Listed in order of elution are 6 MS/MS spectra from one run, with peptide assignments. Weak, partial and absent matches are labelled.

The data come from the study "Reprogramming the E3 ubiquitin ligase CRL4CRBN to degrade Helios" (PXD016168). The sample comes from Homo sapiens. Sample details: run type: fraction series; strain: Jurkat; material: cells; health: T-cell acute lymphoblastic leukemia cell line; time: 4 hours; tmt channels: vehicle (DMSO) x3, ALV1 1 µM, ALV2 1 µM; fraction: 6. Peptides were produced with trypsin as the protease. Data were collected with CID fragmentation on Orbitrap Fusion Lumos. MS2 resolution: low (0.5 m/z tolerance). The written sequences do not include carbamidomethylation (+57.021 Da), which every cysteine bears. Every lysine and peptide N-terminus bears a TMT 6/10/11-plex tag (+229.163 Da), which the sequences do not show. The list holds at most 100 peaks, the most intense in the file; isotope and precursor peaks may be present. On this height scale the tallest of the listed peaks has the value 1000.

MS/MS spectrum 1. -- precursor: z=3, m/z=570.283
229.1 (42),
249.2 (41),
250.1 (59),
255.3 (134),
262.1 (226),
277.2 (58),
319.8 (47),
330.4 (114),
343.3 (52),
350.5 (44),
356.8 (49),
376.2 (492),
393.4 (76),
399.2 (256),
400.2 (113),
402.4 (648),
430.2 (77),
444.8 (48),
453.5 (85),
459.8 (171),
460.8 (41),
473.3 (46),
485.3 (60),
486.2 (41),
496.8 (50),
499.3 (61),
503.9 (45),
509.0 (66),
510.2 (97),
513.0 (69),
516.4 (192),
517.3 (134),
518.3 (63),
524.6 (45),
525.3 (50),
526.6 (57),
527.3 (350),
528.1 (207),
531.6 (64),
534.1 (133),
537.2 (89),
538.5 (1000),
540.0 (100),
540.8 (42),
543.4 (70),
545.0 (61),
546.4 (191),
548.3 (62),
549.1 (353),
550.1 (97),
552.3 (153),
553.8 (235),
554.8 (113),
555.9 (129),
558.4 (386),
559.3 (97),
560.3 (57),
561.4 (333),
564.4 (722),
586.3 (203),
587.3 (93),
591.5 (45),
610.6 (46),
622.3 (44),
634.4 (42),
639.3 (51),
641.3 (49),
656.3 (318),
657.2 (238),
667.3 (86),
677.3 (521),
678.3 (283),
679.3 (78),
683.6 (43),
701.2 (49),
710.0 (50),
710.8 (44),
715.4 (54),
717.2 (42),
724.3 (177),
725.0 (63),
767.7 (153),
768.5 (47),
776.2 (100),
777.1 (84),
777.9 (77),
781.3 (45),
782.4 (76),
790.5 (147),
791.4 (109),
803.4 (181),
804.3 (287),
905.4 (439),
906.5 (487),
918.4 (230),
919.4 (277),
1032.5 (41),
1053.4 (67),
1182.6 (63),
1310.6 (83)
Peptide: ISSCLDFEQHSR via the M+1 peak 99%
Explained intensity: 32%; Backbone bonds with an ion: 10 of 11; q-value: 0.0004
Peaks accounted for: 262.1: y2+, 343.3: b1+, 399.2: y3+, 402.4: y6++, 430.2: b2+, 453.5: b6++, 459.8: y7++, 499.3: b3-H2O+, 510.2: y4-NH3+, 516.4: y8++, 527.3: y4+, 639.3: y5-NH3+, 656.3: y5+, 677.3: b4+, 678.3: b4+ iso1, 724.3: b10++, 767.7: b11++, 790.5: b5+, 803.4: y6+, 905.4: b6+, 918.4: y7+

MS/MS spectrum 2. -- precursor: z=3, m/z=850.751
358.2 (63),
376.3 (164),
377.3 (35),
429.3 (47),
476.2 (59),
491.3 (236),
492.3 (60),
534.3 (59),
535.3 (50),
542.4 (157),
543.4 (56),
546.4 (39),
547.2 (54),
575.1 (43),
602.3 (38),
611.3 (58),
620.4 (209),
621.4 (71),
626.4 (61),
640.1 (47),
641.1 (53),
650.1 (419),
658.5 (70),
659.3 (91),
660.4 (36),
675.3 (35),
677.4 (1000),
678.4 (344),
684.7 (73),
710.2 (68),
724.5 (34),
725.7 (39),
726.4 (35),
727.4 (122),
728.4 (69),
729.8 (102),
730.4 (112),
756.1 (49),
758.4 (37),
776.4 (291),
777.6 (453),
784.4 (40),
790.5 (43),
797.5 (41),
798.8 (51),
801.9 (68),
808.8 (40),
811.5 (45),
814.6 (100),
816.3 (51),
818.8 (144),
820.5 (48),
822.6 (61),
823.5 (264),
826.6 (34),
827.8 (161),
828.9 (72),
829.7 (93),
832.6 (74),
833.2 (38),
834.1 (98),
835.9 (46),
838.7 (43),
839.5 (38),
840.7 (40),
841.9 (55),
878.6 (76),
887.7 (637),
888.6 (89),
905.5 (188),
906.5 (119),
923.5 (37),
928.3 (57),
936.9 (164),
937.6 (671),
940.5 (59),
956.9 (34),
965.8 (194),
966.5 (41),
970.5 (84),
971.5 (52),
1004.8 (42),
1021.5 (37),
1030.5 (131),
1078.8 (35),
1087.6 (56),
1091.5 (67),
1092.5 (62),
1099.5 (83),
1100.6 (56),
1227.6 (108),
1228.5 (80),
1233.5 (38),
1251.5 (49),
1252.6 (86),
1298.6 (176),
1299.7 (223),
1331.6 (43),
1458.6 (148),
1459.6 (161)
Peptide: QALGQGGEEQACWEVGEDK via the M+1 peak 98%
Explained intensity: 54%; Backbone bonds with an ion: 16 of 18; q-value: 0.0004
Peaks accounted for: 358.2: b1+, 376.3: y1+, 377.3: y1+ iso1, 429.3: b2+, 491.3: y2+, 492.3: y2+ iso1, 542.4: b3+, 543.4: b3+ iso1, 602.3: y3-H2O+, 620.4: y3+, 621.4: y3+ iso1, 650.1: b11++, 659.3: y4-H2O+, 677.4: y4+, 678.4: y4+ iso1, 727.4: b5+, 728.4: b5+ iso1, 729.8: b12++, 776.4: y5+, 784.4: b6+, 790.5: y11++, 887.7: b14++, 905.5: y6+, 906.5: y6+ iso1, 936.9: b15++, 965.8: b16++, 970.5: b8+, 971.5: b8+ iso1, 1091.5: y7+, 1099.5: b9+, 1100.6: b9+ iso1, 1227.6: b10+, 1228.5: b10+ iso1, 1251.5: y8+, 1298.6: b11+, 1458.6: b12+, 1459.6: b12+ iso1

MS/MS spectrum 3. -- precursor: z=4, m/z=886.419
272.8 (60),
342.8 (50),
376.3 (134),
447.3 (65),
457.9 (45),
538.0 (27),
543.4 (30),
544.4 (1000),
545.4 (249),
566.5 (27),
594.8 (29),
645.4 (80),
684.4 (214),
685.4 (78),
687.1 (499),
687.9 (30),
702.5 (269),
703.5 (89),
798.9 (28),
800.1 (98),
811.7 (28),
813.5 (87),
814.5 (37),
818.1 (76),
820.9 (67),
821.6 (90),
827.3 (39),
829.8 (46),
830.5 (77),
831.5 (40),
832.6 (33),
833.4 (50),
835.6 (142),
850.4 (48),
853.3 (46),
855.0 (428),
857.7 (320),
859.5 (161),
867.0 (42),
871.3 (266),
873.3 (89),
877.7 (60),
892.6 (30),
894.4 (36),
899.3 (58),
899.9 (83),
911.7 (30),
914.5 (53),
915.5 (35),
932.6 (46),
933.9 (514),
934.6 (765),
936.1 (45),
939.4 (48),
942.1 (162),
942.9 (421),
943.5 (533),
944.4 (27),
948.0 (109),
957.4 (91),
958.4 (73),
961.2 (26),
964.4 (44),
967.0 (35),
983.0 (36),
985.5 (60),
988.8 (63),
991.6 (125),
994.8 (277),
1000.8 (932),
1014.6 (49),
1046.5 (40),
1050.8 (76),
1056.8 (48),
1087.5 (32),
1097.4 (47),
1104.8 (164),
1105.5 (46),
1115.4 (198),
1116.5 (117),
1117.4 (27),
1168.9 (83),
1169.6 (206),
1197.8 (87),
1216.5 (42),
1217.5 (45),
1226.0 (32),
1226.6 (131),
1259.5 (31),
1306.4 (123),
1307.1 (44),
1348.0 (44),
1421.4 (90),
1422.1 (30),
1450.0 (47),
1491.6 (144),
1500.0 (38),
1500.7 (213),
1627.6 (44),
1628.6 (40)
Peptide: SS[Phospho]FNVSDVARPEAAGSPPEEGGCTEGTPAK 40%; alternatively SSFNVS[Phospho]DVARPEAAGSPPEEGGCTEGTPAK 30%; alternatively S[Phospho]SFNVSDVARPEAAGSPPEEGGCTEGTPAK 20%
Localization is not certain.
Peaks accounted for (first sequence): 376.3: y1+, 447.3: y2+, 544.4: y3+, 545.4: y3+ iso1, 645.4: y4+, 684.4: y5-H2O+, 687.1: b10++, 702.5: y5+, 703.5: y5+ iso1, 800.1: b12++ or y22+++, 813.5: y6-H2O+, 835.6: b13++, 850.4: b15-H3PO4++, 871.3: b14++, 873.3: y15++, 899.9: b15++, 932.6: y7+, 933.9: y26+++ or b16-H2O++, 942.9: b16++, 1046.5: b7+, 1104.8: b19++, 1168.9: b20++, 1197.8: b21++, 1216.5: b9+, 1306.4: b23++, 1421.4: b25++, 1491.6: b27-NH3++ or b27-H2O++

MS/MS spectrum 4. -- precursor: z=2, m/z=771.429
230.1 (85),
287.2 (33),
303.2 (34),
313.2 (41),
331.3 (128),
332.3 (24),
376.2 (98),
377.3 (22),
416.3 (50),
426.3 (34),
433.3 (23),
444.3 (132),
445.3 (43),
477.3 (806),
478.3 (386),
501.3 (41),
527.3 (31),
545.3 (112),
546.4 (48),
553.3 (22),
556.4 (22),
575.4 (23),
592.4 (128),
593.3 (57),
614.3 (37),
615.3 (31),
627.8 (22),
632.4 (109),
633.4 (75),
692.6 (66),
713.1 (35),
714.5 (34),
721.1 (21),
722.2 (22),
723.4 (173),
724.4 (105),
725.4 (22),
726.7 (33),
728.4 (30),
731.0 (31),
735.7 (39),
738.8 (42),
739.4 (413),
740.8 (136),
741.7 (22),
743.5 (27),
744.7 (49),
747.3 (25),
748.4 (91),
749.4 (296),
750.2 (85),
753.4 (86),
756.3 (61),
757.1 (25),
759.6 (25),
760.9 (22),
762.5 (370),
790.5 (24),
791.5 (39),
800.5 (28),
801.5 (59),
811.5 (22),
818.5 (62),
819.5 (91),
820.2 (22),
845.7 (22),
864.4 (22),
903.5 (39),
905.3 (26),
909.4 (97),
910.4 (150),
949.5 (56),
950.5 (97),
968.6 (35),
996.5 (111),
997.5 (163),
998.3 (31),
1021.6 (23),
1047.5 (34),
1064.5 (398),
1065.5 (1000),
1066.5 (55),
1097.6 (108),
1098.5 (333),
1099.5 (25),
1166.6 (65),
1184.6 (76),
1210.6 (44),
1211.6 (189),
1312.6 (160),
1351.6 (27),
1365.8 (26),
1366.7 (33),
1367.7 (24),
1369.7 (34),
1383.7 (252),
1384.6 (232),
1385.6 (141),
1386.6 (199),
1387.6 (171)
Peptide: TITSWMDTK via the M+1 peak 99%
Explained intensity: 31%; Backbone bonds with an ion: 8 of 8; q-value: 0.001
Peaks accounted for: 303.2: a1+, 331.3: b1+, 376.2: y1+, 377.3: y1+ iso1, 416.3: a2+, 426.3: b2-H2O+, 444.3: b2+, 445.3: b2+ iso1, 477.3: y2+, 527.3: b3-H2O+, 545.3: b3+, 546.4: b3+ iso1, 575.4: y3-NH3+, 592.4: y3+, 593.3: y3+ iso1, 614.3: b4-H2O+, 632.4: b4+, 723.4: y4+, 724.4: y4+ iso1, 800.5: b5-H2O+, 818.5: b5+, 909.4: y5+, 949.5: b6+, 996.5: y6+, 1064.5: b7+, 1097.6: y7+, 1210.6: y8+

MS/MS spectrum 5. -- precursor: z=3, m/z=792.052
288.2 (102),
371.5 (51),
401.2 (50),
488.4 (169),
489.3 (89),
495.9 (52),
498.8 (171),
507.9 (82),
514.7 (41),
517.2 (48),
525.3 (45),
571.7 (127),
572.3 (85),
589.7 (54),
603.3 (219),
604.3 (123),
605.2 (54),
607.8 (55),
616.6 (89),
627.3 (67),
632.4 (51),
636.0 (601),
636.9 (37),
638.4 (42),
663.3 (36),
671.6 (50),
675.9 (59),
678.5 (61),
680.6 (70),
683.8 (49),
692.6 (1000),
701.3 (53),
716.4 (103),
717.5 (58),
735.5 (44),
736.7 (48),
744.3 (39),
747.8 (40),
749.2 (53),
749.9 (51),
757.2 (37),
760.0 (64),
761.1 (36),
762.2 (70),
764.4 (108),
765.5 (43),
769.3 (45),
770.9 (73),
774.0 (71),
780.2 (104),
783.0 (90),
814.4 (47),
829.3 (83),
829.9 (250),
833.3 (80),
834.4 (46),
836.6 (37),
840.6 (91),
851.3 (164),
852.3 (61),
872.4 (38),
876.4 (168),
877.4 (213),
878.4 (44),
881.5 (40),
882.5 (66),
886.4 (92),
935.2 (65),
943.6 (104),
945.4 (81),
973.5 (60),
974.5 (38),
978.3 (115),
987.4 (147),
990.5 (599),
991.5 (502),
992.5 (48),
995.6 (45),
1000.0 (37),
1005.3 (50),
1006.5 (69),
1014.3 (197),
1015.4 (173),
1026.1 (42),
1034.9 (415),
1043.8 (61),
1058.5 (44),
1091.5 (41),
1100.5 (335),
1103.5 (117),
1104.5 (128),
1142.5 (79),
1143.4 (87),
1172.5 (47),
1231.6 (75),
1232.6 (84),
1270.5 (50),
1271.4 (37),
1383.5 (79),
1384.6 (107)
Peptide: EASSCSYQQINCLDSILR via the M+1 peak 50%; alternatively EASSCSYQQIN[Deamidated]CLDSILR 45%
Deamidation and a 13C precursor both add about 1 Da.
Peaks accounted for (first sequence): 288.2: y2+, 401.2: y3+, 488.4: y4+, 507.9: b7++, 517.2: b3+, 603.3: y5+, 616.6: y10++, 636.0: b9++, 692.6: b10++, 716.4: y6+, 717.5: y6+ iso1, 764.4: b5+, 765.5: b5+ iso1, 829.3: b12++, 851.3: b6+, 852.3: b6+ iso1, 876.4: y7+, 886.4: b13++, 943.6: b14++, 973.5: y8-NH3+, 974.5: y8-NH3+ iso1, 987.4: b15++, 990.5: y8+, 1014.3: b7+, 1034.9: b16-H2O++, 1103.5: y9+, 1142.5: b8+, 1231.6: y10+, 1270.5: b9+, 1271.4: b9+ iso1, 1383.5: b10+

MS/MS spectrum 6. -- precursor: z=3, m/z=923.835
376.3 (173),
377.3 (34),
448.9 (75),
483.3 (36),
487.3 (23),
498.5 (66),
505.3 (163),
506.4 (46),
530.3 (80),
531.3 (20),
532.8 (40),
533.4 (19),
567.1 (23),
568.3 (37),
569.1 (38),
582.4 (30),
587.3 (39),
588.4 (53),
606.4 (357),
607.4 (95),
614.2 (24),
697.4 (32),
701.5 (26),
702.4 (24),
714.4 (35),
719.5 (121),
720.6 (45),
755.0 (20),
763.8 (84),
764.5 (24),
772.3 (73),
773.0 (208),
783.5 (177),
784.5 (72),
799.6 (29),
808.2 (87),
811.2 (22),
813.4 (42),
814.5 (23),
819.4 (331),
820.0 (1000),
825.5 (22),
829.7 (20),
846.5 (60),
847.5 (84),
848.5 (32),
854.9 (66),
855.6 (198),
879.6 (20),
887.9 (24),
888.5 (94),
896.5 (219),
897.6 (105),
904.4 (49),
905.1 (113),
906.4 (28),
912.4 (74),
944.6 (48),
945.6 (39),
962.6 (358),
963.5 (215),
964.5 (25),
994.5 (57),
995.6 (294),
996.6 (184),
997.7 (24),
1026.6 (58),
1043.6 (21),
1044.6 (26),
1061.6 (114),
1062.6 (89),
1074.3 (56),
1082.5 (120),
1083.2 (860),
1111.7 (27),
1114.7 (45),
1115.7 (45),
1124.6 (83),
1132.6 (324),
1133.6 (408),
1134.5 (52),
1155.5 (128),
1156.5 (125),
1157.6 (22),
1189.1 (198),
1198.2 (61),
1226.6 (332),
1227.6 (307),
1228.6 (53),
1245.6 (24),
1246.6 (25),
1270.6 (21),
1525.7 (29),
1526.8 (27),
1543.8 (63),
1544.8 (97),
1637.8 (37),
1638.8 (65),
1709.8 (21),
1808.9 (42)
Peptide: QGN[Deamidated]GPVLVCAPSNIAVDQLTEK 85%; alternatively Q[Deamidated]GNGPVLVCAPSNIAVDQLTEK 10%
Localization is not certain.
Explained intensity: 49%; Backbone bonds with an ion: 15 of 21; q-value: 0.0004
Peaks accounted for (first sequence): 376.3: y1+, 377.3: y1+ iso1, 487.3: y2-H2O+, 505.3: y2+, 506.4: y2+ iso1, 530.3: b3+, 531.3: b3+ iso1, 587.3: b4+, 588.4: y3-H2O+, 606.4: y3+, 607.4: y3+ iso1, 701.5: y4-H2O+, 719.5: y4+, 720.6: y4+ iso1, 772.3: y12++, 783.5: b6+, 784.5: b6+ iso1, 808.2: y13++, 819.4: b14++, 847.5: y5+, 848.5: y5+ iso1, 896.5: b7+, 897.6: b7+ iso1, 944.6: y6-H2O+, 962.6: y6+, 963.5: y6+ iso1, 995.6: b8+, 996.6: b8+ iso1, 1044.6: y7-NH3+, 1061.6: y7+, 1062.6: y7+ iso1, 1082.5: b19++, 1114.7: y8-H2O+, 1132.6: y8+, 1155.5: b9+, 1226.6: b10+, 1227.6: b10+ iso1, 1543.8: y12+